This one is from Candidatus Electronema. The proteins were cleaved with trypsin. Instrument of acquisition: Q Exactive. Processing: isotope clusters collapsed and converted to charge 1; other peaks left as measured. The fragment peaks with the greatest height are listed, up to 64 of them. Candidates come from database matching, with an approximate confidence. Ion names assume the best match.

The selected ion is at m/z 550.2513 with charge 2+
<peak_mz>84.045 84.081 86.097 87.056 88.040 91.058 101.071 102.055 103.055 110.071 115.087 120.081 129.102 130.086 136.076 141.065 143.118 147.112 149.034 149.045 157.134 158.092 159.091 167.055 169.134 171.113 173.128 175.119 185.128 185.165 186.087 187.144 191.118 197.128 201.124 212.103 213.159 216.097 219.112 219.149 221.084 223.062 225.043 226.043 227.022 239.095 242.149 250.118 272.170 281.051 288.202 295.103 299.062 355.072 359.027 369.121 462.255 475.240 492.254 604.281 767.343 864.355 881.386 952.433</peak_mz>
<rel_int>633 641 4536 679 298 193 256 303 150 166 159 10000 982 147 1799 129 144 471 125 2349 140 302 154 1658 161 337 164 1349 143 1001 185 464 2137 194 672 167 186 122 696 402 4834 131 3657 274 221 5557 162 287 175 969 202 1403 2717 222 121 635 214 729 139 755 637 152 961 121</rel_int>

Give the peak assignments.
120.081 imm. F, 191.118 a2, 136.076 imm. Y, 175.119 y1, 881.386 y6, 604.281 y4, 475.240 y3, 219.112 b2, 87.056 imm. N, 767.343 y5, 84.045 imm. E-H2O, 102.055 imm. E, 158.092 y1-NH3, 159.091 imm. W, 864.355 y6-NH3, 952.433 y7

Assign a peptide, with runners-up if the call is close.
FANYENWR - 99%

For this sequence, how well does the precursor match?
By calculation the m/z is 550.2514, which means an error of -0.2 ppm.

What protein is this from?
Lcl C-terminal domain-containing protein (CDV28_15010, A0A521FYR1), residues 98 to 105.

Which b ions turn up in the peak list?
b2.

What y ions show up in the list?
y1, y3, y4, y5, y6 and y7.